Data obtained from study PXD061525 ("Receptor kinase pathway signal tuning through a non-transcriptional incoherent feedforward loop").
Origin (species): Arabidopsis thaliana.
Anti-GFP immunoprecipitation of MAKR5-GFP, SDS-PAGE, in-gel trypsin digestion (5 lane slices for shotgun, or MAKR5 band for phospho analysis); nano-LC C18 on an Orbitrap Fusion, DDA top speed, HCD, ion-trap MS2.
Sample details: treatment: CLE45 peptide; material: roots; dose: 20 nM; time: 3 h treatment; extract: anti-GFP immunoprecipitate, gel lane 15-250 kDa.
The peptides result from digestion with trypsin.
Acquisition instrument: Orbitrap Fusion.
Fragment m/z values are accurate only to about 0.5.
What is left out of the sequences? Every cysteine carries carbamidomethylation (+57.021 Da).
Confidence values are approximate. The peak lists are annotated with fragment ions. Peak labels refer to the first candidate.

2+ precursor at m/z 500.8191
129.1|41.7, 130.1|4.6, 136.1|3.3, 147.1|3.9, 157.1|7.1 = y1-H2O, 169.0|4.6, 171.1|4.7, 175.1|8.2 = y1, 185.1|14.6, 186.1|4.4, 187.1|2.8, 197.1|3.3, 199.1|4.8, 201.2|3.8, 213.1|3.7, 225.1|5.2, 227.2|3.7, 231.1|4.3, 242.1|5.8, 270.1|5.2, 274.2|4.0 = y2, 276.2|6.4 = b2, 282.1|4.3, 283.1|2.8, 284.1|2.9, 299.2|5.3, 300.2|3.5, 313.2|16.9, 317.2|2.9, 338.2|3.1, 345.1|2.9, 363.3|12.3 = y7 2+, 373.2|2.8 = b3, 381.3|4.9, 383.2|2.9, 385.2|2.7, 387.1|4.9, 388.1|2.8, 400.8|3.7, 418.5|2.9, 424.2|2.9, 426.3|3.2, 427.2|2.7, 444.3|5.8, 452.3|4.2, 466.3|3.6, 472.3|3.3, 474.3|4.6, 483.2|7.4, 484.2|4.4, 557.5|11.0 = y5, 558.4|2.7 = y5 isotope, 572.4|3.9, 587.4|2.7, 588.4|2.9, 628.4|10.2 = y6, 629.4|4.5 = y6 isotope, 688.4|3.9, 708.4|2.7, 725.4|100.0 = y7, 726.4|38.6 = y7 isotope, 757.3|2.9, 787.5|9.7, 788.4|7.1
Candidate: FKPALVAVR (near certain, 99%)
Modified residues: none; Monoisotopic mass: 999.6229 Da; Share of listed intensity explained: 43%; Bond coverage: 5 of 8